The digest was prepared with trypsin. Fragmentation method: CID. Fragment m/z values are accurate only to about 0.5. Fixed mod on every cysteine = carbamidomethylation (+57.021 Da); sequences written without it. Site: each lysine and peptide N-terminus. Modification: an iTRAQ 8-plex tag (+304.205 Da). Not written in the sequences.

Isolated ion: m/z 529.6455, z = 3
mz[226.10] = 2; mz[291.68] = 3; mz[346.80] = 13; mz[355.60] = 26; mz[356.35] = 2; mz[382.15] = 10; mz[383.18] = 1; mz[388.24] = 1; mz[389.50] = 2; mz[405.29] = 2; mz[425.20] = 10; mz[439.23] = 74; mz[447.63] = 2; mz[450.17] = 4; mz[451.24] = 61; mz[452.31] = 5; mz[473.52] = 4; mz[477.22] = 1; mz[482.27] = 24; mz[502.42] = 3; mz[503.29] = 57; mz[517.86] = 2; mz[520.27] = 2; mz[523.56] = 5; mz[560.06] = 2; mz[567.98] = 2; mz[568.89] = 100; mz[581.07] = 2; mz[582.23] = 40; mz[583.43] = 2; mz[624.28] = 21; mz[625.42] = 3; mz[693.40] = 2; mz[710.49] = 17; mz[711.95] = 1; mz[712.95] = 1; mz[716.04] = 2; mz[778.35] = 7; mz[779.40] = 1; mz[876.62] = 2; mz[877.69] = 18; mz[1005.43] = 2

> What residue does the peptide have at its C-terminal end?
That is lysine (K).

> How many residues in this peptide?
It has 9 residues.

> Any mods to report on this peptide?
The answer is no.

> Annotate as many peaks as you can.
291.68 y2²⁺ | 346.80 y3-H2O²⁺ | 355.60 y3²⁺ | 405.29 y4²⁺ | 425.20 y5-NH3²⁺ or y5-H2O²⁺ | 439.23 b6²⁺ | 451.24 y1 | 452.31 y1 isotope | 477.22 b2 | 482.27 y6²⁺ | 503.29 b7²⁺ | 523.56 prec-H2O³⁺ | 568.89 b8²⁺ | 582.23 y2 | 624.28 b3 | 625.42 b3 isotope | 710.49 y3 | 778.35 b5 | 779.40 b5 isotope

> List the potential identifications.
ATFPGVQMK
Match probability: 99%

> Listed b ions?
b2, b3, b5, b6, b7 and b8.

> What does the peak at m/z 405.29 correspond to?
That's y4²⁺ at m/z 405.29, in other words the last 4 residues (VQMK), charge 2+.